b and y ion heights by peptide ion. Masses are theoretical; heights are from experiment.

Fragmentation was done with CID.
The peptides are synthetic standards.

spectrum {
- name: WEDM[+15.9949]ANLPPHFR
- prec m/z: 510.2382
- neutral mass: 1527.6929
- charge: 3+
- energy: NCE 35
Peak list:
327.180/999 = y5^2+
607.293/967 = y10^2+
653.352/709 = y5
671.814/392 = y11^2+
556.299/300 = y4
763.272/209 = b6
549.779/167 = y9^2+
316.129/164 = b2
322.187/132 = y2
476.262/116 = y8^2+
876.356/102 = b7
459.246/100 = y3
383.722/76 = y6^2+
578.192/53 = b4
230.127/50 = y3^2+
278.653/45 = y4^2+
175.119/42 = y1
604.264/40 = b10^2+
431.156/33 = b3
440.743/30 = y7^2+
766.436/26 = y6
649.229/24 = b5
880.479/7 = y7
951.516/6 = y8
}

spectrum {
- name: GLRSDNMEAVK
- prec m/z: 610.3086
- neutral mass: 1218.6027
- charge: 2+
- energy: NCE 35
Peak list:
1073.504/999 = b10
974.436/955 = b9
903.399/599 = b8
529.273/382 = b5
691.344/319 = y6
487.722/206 = b9^2+
317.218/186 = y3
246.181/135 = y2
893.403/114 = y8
774.356/111 = b7
452.203/97 = b8^2+
577.301/80 = y5
643.316/68 = b6
446.261/53 = y4
327.214/53 = b3
414.246/50 = b4
806.371/37 = y7
387.682/29 = b7^2+
537.256/29 = b10^2+
525.256/28 = y9^2+
447.205/20 = y8^2+
581.798/16 = y10^2+
289.154/13 = y5^2+
1049.504/5 = y9
346.176/4 = y6^2+
265.140/1 = b5^2+
322.162/1 = b6^2+
171.113/1 = b2
}

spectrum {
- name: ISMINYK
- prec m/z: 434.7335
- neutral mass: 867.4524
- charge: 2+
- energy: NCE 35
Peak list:
668.344/999 = y5
755.376/523 = y6
201.123/290 = b2
537.303/222 = y4
424.219/83 = y3
334.675/57 = y5^2+
332.164/22 = b3
378.191/20 = y6^2+
310.176/20 = y2
445.248/13 = b4
722.354/12 = b6
269.155/12 = y4^2+
147.113/7 = y1
559.291/6 = b5
}

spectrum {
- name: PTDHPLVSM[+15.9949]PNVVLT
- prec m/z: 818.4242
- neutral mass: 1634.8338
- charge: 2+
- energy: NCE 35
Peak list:
702.353/999 = b13^2+
758.895/973 = b14^2+
652.819/534 = b12^2+
760.399/250 = b7
994.466/194 = b9
642.382/126 = y6
1304.630/92 = b12
603.285/84 = b11^2+
661.330/64 = b6
876.450/47 = y8
1185.655/44 = y11
1403.699/39 = b13
451.194/37 = b4
847.431/32 = b8
545.329/31 = y5
789.417/24 = y7
314.135/20 = b3
1205.562/20 = b11
975.518/16 = y9
546.263/10 = b10^2+
1091.519/8 = b10
332.218/8 = y3
1322.714/6 = y12
719.374/4 = y13^2+
548.246/3 = b5
1088.602/3 = y10
431.286/3 = y4
424.219/2 = b8^2+
233.150/2 = y2
1437.741/1 = y13
1516.783/1 = b14
497.737/1 = b9^2+
}

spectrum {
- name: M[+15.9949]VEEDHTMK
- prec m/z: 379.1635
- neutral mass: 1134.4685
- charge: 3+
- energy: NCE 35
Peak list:
445.190/999 = y7^2+
494.724/727 = y8^2+
495.189/727 = b8^2+
316.147/648 = y5^2+
258.634/231 = y4^2+
247.111/225 = b2
505.196/143 = b4
147.113/132 = y1
429.669/113 = b7^2+
278.153/50 = y2
620.223/44 = b5
631.287/41 = y5
516.260/20 = y4
760.329/18 = y6
379.145/14 = b6^2+
379.201/14 = y3
858.330/13 = b7
889.372/1 = y7
376.154/1 = b3
757.282/1 = b6
}